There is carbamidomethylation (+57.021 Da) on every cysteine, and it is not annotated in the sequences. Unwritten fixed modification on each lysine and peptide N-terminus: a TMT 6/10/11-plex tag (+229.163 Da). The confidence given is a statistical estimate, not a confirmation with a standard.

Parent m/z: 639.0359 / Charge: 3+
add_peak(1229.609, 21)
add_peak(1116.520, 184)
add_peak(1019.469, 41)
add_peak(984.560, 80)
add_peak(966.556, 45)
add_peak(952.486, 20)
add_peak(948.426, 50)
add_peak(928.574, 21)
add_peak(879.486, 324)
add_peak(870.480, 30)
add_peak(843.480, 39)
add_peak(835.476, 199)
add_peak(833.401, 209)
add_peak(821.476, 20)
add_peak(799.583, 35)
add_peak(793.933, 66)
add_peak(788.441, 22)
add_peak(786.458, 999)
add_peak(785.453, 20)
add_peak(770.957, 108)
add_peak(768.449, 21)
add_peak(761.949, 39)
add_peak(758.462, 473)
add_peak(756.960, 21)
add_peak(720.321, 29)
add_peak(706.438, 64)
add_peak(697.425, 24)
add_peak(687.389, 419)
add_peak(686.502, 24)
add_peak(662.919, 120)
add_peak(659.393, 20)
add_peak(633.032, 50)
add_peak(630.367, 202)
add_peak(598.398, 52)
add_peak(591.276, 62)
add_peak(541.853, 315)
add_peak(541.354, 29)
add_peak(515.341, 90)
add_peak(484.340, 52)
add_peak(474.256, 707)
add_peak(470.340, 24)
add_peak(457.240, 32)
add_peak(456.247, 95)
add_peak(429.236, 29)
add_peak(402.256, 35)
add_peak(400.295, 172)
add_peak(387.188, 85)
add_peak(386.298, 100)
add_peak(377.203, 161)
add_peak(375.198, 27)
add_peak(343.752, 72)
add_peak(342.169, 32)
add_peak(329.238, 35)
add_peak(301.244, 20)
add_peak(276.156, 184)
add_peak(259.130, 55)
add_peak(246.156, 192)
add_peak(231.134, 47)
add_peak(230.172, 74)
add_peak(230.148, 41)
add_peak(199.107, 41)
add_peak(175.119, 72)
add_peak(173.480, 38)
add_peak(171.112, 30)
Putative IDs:
1. VKLPADLESEEAR | 0.99
Modified residues: only the fixed ones; Theoretical neutral mass: 1914.0828 Da; Backbone bonds with an ion: 12 of 12; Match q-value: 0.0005; Source protein: Lysine--tRNA ligase (CHLRE_03g160500v5, A8J7C8); Protein positions: 414-426; Neutral mass: 1914.086 Da; Order not shown by the fragments: none
Fragment matches:
add_peak(1229.609, 21) "y11"
add_peak(1116.520, 184) "y10"
add_peak(1019.469, 41) "y9"
add_peak(984.560, 80) "?"
add_peak(966.556, 45) "?"
add_peak(952.486, 20) "?"
add_peak(948.426, 50) "y8"
add_peak(928.574, 21) "?"
add_peak(879.486, 324) "?"
add_peak(870.480, 30) "?"
add_peak(843.480, 39) "?"
add_peak(835.476, 199) "b11 2+"
add_peak(833.401, 209) "y7"
add_peak(821.476, 20) "?"
add_peak(799.583, 35) "b3"
add_peak(793.933, 66) "y12 2+"
add_peak(788.441, 22) "?"
add_peak(786.458, 999) "?"
add_peak(785.453, 20) "?"
add_peak(770.957, 108) "b10 2+"
add_peak(768.449, 21) "?"
add_peak(761.949, 39) "b10-H2O 2+"
add_peak(758.462, 473) "?"
add_peak(756.960, 21) "?"
add_peak(720.321, 29) "y6"
add_peak(706.438, 64) "b9 2+"
add_peak(697.425, 24) "b9-H2O 2+"
add_peak(687.389, 419) "?"
add_peak(686.502, 24) "b2"
add_peak(662.919, 120) "b8 2+"
add_peak(659.393, 20) "?"
add_peak(633.032, 50) "precursor-H2O 3+"
add_peak(630.367, 202) "?"
add_peak(598.398, 52) "b7 2+"
add_peak(591.276, 62) "y5"
add_peak(541.853, 315) "b6 2+"
add_peak(541.354, 29) "?"
add_peak(515.341, 90) "?"
add_peak(484.340, 52) "b5 2+"
add_peak(474.256, 707) "?"
add_peak(470.340, 24) "?"
add_peak(457.240, 32) "?"
add_peak(456.247, 95) "?"
add_peak(429.236, 29) "?"
add_peak(402.256, 35) "?"
add_peak(400.295, 172) "b3 2+"
add_peak(387.188, 85) "?"
add_peak(386.298, 100) "?"
add_peak(377.203, 161) "?"
add_peak(375.198, 27) "y3"
add_peak(343.752, 72) "b2 2+"
add_peak(342.169, 32) "?"
add_peak(329.238, 35) "b1"
add_peak(301.244, 20) "a1"
add_peak(276.156, 184) "?"
add_peak(259.130, 55) "?"
add_peak(246.156, 192) "y2"
add_peak(231.134, 47) "?"
add_peak(230.172, 74) "cleaved tag"
add_peak(230.148, 41) "?"
add_peak(199.107, 41) "?"
add_peak(175.119, 72) "y1"
add_peak(173.480, 38) "?"
add_peak(171.112, 30) "?"

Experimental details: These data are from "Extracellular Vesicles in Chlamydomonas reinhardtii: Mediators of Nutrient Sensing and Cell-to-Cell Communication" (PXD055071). The sample was obtained from Chlamydomonas reinhardtii. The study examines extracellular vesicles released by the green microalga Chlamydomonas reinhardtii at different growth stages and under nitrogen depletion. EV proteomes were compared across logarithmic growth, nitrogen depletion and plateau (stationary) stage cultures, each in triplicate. Conditions of this sample: material: extracellular vesicles from culture medium. The peptides result from digestion with trypsin. Fragmentation was carried out by HCD, with Orbitrap Fusion as the instrument.